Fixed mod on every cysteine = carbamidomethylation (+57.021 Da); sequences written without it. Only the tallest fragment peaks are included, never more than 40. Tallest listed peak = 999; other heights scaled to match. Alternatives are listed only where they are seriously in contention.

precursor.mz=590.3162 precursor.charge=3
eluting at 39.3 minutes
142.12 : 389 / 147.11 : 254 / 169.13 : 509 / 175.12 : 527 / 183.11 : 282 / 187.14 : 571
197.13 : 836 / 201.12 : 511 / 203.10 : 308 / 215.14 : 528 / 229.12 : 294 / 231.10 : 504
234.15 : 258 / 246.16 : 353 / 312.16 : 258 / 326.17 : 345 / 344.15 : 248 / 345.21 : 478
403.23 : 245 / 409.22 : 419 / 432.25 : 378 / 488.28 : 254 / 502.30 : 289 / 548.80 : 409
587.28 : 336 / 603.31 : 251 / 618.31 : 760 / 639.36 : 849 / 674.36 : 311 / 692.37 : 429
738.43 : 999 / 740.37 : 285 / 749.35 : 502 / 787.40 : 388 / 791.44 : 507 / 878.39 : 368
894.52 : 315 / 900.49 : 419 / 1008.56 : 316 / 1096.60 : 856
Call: LTEVTEPVLTVHSESK
Confidence: 0.90
Alternatives: n/a
PTMs: none; Chemical formula: C77H129N19O28; Matched intensity: 30%; Backbone bonds with an ion: 7 of 15; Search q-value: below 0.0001; Protein: Pinin (PNN, Q3SYT5); Protein positions: 542-557; Protein's organism: Bos taurus; Neutral mass: 1767.927 Da
Fragment ions:
142.12 : 389 (none) / 147.11 : 254 (y_1+) / 169.13 : 509 (none) / 175.12 : 527 (none) / 183.11 : 282 (none) / 187.14 : 571 (a_2+)
197.13 : 836 (b_2-H2O+) / 201.12 : 511 (none) / 203.10 : 308 (none) / 215.14 : 528 (b_2+) / 229.12 : 294 (none) / 231.10 : 504 (none)
234.15 : 258 (y_2+) / 246.16 : 353 (none) / 312.16 : 258 (none) / 326.17 : 345 (b_3-H2O+) / 344.15 : 248 (none) / 345.21 : 478 (none)
403.23 : 245 (none) / 409.22 : 419 (none) / 432.25 : 378 (none) / 488.28 : 254 (none) / 502.30 : 289 (none) / 548.80 : 409 (y_10++)
587.28 : 336 (y_5+) / 603.31 : 251 (none) / 618.31 : 760 (none) / 639.36 : 849 (none) / 674.36 : 311 (none) / 692.37 : 429 (none)
738.43 : 999 (none) / 740.37 : 285 (none) / 749.35 : 502 (none) / 787.40 : 388 (y_7+) / 791.44 : 507 (none) / 878.39 : 368 (none)
894.52 : 315 (none) / 900.49 : 419 (y_8+) / 1008.56 : 316 (none) / 1096.60 : 856 (y_10+)

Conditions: Sample source (organism): Bos taurus. The sample: material: anterior pituitary; time: 21 weeks of age. The proteins underwent trypsin digestion. Fragmentation: HCD; instrument: Q Exactive HF.